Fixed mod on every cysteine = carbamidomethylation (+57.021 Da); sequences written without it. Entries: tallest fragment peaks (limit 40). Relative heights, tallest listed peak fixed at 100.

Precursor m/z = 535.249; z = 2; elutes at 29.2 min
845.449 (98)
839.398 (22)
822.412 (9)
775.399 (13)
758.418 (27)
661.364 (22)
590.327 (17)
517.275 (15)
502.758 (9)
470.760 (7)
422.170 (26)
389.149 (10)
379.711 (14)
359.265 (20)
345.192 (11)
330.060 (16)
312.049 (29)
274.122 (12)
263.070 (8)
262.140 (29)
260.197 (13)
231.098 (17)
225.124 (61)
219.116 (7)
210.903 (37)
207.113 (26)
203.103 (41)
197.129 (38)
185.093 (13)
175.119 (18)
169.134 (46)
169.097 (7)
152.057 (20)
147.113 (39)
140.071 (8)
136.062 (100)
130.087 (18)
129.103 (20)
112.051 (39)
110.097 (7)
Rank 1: TEM(ox)DW(diox)VLK
P(correct): 90%
Next best: none close
Mods: oxidation on M3 and dioxidation on W5 | Monoisotopic mass: 1068.4798 Da | Share of listed intensity explained: 21% | Backbone bonds with an ion: 4 of 7 | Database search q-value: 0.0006 | From protein: Heterogeneous nuclear ribonucleoprotein F (Hnrnpf, Q9Z2X1) | Observed mass: 1068.483 Da
Annotation:
a2+ 203.103
y1+ 147.113
y6+ 839.398
y3+ 359.265
y1-H2O+ 129.103
y1-NH3+ 130.087
b2+ 231.098
y2+ 260.197
y6-CH4SO+ 775.399

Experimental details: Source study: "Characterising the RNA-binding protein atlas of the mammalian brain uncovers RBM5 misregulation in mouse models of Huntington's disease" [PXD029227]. Origin (species): Mus musculus. Enzyme: trypsin. Which fragmentation method? HCD.